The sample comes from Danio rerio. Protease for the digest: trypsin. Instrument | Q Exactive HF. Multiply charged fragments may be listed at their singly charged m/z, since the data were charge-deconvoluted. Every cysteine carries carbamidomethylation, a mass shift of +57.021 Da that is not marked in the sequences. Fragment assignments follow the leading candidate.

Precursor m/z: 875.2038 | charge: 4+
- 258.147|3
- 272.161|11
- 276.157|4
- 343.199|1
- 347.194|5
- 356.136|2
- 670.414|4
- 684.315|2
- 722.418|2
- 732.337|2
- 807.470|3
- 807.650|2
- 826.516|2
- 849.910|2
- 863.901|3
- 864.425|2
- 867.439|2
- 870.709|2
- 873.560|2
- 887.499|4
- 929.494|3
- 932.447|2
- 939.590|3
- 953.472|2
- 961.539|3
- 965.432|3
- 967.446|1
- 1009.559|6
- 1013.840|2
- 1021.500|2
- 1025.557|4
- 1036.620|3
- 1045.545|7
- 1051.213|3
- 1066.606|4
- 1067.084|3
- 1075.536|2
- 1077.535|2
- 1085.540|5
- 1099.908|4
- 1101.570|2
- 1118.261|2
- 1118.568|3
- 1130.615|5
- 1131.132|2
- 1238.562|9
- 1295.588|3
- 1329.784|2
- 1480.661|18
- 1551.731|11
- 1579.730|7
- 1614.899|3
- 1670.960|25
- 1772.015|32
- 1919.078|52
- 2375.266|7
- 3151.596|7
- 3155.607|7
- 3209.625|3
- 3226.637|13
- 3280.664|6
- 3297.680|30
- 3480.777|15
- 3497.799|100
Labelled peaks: 3497.799 is parent, 1919.078 is y17, 1772.015 is y16, 3297.680 is y32, 1670.960 is y15, 1480.661 is b16, 3226.637 is y31, 1551.731 is a17, 272.161 is b3, 1238.562 is b13, 1579.730 is b17, 3155.607 is y30, 3151.596 is b31, 2375.266 is y22, 3280.664 is y32-NH3, 1009.559 is y18²⁺, 1130.615 is y21²⁺, 347.194 is y3, 670.414 is y6, 1066.606 is y19²⁺, 1099.908 is y32³⁺, 276.157 is y2, 3209.625 is y31-NH3, 258.147 is y2-H2O, 807.470 is y14²⁺, 1295.588 is b14, 939.590 is y8, 826.516 is y7, 722.418 is y12²⁺, 1329.784 is y11, 870.709 is parent-H2O⁴⁺, 343.199 is b4
Top hit: SIAAGGTDIVTVDGANVFTGGLNNYLLRPIIAEK and a calcium ion in place of two protons (+37.947 Da), position not fixed by the fragments, probable, 90%
Observed mass: 3496.786 Da